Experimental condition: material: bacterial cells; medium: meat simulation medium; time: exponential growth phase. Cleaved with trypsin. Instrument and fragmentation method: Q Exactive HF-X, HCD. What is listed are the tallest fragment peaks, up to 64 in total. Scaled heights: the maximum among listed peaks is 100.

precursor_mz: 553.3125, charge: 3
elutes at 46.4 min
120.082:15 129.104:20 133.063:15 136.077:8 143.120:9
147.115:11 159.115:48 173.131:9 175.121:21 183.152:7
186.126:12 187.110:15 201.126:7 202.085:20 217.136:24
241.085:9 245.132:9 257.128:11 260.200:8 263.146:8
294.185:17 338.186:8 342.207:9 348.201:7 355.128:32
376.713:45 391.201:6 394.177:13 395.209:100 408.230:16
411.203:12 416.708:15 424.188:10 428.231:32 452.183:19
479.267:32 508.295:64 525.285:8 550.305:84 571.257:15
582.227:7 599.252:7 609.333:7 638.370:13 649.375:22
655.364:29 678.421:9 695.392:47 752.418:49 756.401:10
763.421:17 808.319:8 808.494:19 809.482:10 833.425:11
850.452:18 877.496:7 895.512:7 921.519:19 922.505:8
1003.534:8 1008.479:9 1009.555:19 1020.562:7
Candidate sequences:
1. KGNQPLGLSNVAANFK - 99%
Precursor error: +12.6 ppm; Cleavages seen: 13 of 15; Species: Leuconostoc gasicomitatum; Neutral mass: 1656.916 Da
Peaks accounted for: immonium F = 120.082; y1-H2O = 129.104; y1 = 147.115; b2 = 186.126; internal AAN = 257.128; b5²⁺ = 263.146; y2 = 294.185; b7²⁺ = 348.201; y3-NH3 = 391.201; y3 = 408.230; b4-NH3 = 411.203; b4 = 428.231; y4 = 479.267; b5 = 525.285; y5 = 550.305; b6 = 638.370; y6 = 649.375; b7 = 695.392; y7 = 763.421; y8-NH3 = 833.425; y8 = 850.452; b9-H2O = 877.496; b9 = 895.512; y10-NH3 = 1003.534; b10 = 1009.555; y10 = 1020.562